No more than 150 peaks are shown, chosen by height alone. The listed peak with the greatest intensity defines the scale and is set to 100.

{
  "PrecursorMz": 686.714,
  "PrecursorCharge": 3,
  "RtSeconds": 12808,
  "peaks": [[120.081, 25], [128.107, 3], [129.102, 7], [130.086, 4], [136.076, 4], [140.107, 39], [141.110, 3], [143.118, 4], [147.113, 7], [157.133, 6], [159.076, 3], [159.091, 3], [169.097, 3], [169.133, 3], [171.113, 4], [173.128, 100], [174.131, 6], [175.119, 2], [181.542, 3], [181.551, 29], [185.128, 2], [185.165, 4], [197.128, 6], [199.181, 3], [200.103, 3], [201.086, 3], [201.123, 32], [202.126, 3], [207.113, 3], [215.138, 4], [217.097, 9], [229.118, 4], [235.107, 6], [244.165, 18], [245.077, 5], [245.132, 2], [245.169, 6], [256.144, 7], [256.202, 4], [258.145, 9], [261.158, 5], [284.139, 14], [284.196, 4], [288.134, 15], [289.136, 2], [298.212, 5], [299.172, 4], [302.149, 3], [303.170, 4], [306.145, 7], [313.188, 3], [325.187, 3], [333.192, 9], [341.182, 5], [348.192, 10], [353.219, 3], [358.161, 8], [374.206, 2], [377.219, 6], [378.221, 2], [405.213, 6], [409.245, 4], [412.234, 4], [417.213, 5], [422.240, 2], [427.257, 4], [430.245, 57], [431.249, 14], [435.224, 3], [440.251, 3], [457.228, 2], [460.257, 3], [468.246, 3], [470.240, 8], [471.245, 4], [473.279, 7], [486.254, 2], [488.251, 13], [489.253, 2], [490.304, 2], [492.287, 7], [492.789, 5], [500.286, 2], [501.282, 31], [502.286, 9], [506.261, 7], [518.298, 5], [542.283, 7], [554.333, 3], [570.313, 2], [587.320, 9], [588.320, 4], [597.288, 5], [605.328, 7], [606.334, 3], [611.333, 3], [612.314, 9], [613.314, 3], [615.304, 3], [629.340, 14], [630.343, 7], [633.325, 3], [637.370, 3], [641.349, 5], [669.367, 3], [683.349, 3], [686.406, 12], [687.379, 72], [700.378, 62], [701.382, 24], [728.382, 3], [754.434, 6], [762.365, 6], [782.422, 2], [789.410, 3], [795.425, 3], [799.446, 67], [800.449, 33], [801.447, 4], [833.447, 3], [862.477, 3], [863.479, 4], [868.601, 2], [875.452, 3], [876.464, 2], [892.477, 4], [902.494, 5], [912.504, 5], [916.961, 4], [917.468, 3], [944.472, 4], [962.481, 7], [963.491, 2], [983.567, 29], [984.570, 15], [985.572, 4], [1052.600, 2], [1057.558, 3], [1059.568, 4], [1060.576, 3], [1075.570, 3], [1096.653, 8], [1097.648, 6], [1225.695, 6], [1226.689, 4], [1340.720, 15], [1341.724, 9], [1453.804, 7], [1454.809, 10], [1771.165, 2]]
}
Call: SIFSAVLDELK[+56.0262]VAQAPWK, 90%
Calculated monoisotopic mass: 2057.1197 Da
Cleavages seen: 16 of 17
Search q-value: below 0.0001
Protein: Carbamoyl-phosphate synthase [ammonia], mitochondrial (CPS1, P31327)
Organism: Homo sapiens
Annotated peaks: 147.113: y1 +K, 333.192: y2 +W, 430.245: y3 +P, 501.282: y4 +A, 629.340: y5 +Q, 700.378: y6 +A, 799.446: y7 +V, 983.567: y8 +K[+56.0262], 492.287: y8++, 1096.653: y9 +L, 1225.695: y10 +E, 1340.720: y11 +D, 1453.804: y12 +L, 201.123: b2 +SI, 348.192: b3 +F, 435.224: b4 +S, 506.261: b5 +A, 605.328: b6 +V, 833.447: b8 +LD, 962.481: b9 +E, 1075.570: b10 +L, 863.479: b16++, 129.102: y1-H2O, 130.086: y1-NH3, 412.234: y3-H2O, 207.113: y3-NH3++, 612.314: y5-NH3, 683.349: y6-NH3, 782.422: y7-NH3, 417.213: b4-H2O, 488.251: b5-H2O, 587.320: b6-H2O, 944.472: b9-H2O, 1057.558: b10-H2O, 173.128: a2, 143.118: int. AV-CO, 159.076: int. SA, 169.097: int. AP, 171.113: int. AV, 200.103: int. AQ, 217.097: int. FS-H2O, 229.118: int. LD, 235.107: int. FS, 245.077: int. DE, 256.144: int. PW-CO, 256.202: int. K[+56.0262]V-CO, 258.145: int. SAV, 261.158: int. IF, 284.139: int. PW, 284.196: int. K[+56.0262]V, 288.134: int. FSA-H2O, 298.212: int. LK[+56.0262], 299.172: int. VAQ, 306.145: int. FSA, 358.161: int. LDE, 405.213: int. FSAV, 409.245: int. ELK[+56.0262]-H2O, 427.257: int. ELK[+56.0262], 457.228: int. VLDE, 471.245: int. LDEL, 542.283: int. DELK[+56.0262], 120.081: imm. F, 159.091: imm. W, 174.131: a2 isotope, 202.126: b2 isotope, 289.136: int. FSA-H2O isotope, 431.249: y3 isotope, 489.253: b5-H2O isotope, 492.789: y8++ isotope, 502.286: y4 isotope, 588.320: b6-H2O isotope, 606.334: b6 isotope, 613.314: y5-NH3 isotope, 630.343: y5 isotope, 701.382: y6 isotope, 800.449: y7 isotope, 801.447: y7 2nd isotope, 963.491: b9 isotope, 984.570: y8 isotope, 985.572: y8 2nd isotope, 1097.648: y9 isotope, 1226.689: y10 isotope, 1341.724: y11 isotope, 1454.809: y12 isotope

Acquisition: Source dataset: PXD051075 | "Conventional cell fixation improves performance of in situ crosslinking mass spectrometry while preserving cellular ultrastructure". Species listed for the study: Escherichia coli and Homo sapiens. The study tests whether pre-fixing cells with 4% formaldehyde, optionally followed by Triton X-100 permeabilization, preserves cell structure and improves in situ protein labeling and crosslinking for crosslinking mass spectrometry. These runs are monovalent NHS-ester labeling experiments in A549 lung carcinoma cells, comparing live cells with formaldehyde-fixed and fixed plus permeabilized cells, to measure the percent of the proteome labeled. Sample details: strain: A549; material: cells; treatment: no fixation; dose: 1 mM labeling reagent; time: 30 min labeling; medium: Ham's F-12K with 10% FBS. Digestion protease: trypsin. Acquisition: HCD on Orbitrap Eclipse.